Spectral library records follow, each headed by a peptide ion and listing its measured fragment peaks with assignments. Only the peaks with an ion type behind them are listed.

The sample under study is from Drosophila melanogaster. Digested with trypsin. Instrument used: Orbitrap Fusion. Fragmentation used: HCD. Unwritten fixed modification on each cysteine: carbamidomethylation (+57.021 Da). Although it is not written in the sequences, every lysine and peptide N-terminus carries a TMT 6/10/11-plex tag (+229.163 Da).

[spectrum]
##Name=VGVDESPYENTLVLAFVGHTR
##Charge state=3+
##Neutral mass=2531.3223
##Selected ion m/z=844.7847
       mz     Abund     label
   110.07        27    imm(H)
   175.12        41        y1
   230.17        44 cleaved tag
   233.13        27 int PY-CO
   261.12        18    int PY
   396.20        18    y3-NH3
   453.22        16    y4-NH3
   485.33        25        b3
   600.35        27        b4
   699.36        13    y6-NH3
   716.38        24        y6
   729.40        48        b5
   787.42        34        y7
   788.43        39        a6
   798.42        43    b6-H2O
   816.43       100        b6
   900.51        56        y8
   999.57        48        y9
  1076.54        35        b8
  1205.59        28        b9
Confidence in the match: near certain, 99%

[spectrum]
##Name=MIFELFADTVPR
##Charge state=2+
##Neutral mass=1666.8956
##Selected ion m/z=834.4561
       mz     Abund     label
   120.08        28    imm(F)
   175.12        33        y1
   230.17        83 cleaved tag
   272.17        44        y2
   361.21        58        b1
   472.29       100        y4
   474.29        36        b2
   750.41        37        b4
   863.49        48        b5
  1194.61        33       y10
Confidence in the match: near certain, 99%

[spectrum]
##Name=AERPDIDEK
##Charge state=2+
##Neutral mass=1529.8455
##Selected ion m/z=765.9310
       mz     Abund     label
   230.17       100 cleaved tag
   301.21        13        b1
   376.28        34        y1
   505.32        53        y2
   586.35        15        b3
   733.43        19        y4
   781.40        15    b5-NH3
   798.43        28        b5
   945.51        12        y6
  1026.54        16        b7
Confidence in the match: near certain, 99%

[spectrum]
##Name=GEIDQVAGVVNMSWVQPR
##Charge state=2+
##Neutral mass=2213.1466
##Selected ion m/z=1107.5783
       mz     Abund     label
   159.09        21    imm(W)
   175.12        24        y1
   230.17        77 cleaved tag
   255.14        17    y2-NH3
   272.17        20        y2
   287.19        21        b1
   388.24        26        a2
   416.23        87        b2
   501.32        15        a3
   644.34       100        b4
   744.41        23        a5
   772.40        79        b5
   843.48        19        a6
   871.47        32        b6
   942.51        25        b7
   999.53        48        b8
  1098.60        36        b9
  1116.56        22        y9
  1272.65        29       y11
  1343.69        66       y12
  1442.76        30       b12
  1553.79        19   y14-NH3
  1570.81        48       y14
  1685.83        29       y15
  1798.93        19       y16
Confidence in the match: near certain, 99%

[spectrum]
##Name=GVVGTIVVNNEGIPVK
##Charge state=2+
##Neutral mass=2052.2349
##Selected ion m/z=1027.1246
       mz     Abund     label
   230.17        22 cleaved tag
   287.19         8        b1
   358.26         9        a2
   376.28        42        y1
   386.26        32        b2
   485.33        29        b3
   542.35         9        b4
   572.40       100        y3
   643.40        35        b5
   728.49        13        a6
   742.50        11        y5
   756.48        40        b6
   855.55        34        b7
   954.62        15        b8
  1368.77        14       b12
Confidence in the match: near certain, 99%

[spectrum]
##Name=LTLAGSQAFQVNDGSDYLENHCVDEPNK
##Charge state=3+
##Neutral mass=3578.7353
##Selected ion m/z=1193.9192
       mz     Abund     label
   110.07        32    imm(H)
   120.08        28    imm(F)
   136.08        10    imm(Y)
   230.17        74 cleaved tag
   252.11         8    int NH
   276.13        10    int FQ
   315.26        16        a1
   343.25        28        b1
   376.27        25        y1
   444.30        33        b2
   490.32         8        y2
   512.19         8  int HCVD
   529.39         9        a3
   557.39        34        b3
   587.37       100        y3
   600.43         7        a4
   614.30         8      y8++
   628.42        30        b4
   685.44        25        b5
   698.40        20    y4-H2O
   716.41        46        y4
   772.47        20        b6
   831.44        38        y5
   872.54         8        a7
   882.53         8    b7-H2O
   900.53        30        b7
   930.51        24        y6
   971.57        53        b8
  1090.54        32        y7
  1118.64        28        b9
  1227.60        14        y8
  1246.70        29       b10
  1341.64         7        y9
  1345.77        13       b11
Confidence in the match: near certain, 99%